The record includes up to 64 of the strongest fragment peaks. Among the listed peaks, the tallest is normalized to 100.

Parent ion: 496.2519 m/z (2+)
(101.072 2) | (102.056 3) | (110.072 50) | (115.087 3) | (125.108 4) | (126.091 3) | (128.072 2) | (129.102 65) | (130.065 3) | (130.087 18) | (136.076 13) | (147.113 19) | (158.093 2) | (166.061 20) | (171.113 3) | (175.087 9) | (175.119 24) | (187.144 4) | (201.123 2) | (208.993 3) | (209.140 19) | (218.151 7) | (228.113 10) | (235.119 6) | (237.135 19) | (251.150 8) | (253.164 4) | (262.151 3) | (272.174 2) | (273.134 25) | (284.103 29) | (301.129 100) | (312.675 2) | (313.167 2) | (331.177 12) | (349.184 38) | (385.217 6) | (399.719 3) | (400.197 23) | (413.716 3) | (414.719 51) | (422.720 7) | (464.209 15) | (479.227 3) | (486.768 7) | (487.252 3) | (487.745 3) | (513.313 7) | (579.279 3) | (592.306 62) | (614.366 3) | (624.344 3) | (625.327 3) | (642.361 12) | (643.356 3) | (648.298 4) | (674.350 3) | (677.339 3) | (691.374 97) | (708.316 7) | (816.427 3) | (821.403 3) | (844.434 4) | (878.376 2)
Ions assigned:
y1 +R 175.119
y2 +S 262.151
y3 +S 349.184
y4 +D 464.209
y5 +K 592.306
y6 +V 691.374
y7 2+ +H 414.719
b2 +YH 301.129
b3 +V 400.197
y1-NH3 158.093
y6-NH3 674.350
a2 273.134
internal HV-CO 209.140
internal HV 237.135
immonium H 110.072
immonium Y 136.076
Top candidate: YHVKDSSR
Est. probability: 99%
Modified residues: none
Chemical formula: C42H66N14O14
Calculated mass: 990.4883 Da
Mass error: +1.0 ppm
Matched intensity: 61%
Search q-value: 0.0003
Protein match: Eukaryotic translation initiation factor 3 subunit D (EIF3D, O15371)
Measured neutral mass: 990.489 Da
Stretches of unproven order: none

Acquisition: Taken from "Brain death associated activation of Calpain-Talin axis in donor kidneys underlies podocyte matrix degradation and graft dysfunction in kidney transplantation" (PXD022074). The sample analysed here came from Homo sapiens. Sample conditions: run type: fraction series; material: kidney cortex biopsy, pooled; fraction: gel slice 11. Proteolysis was carried out with trypsin. The data come from Q Exactive HF.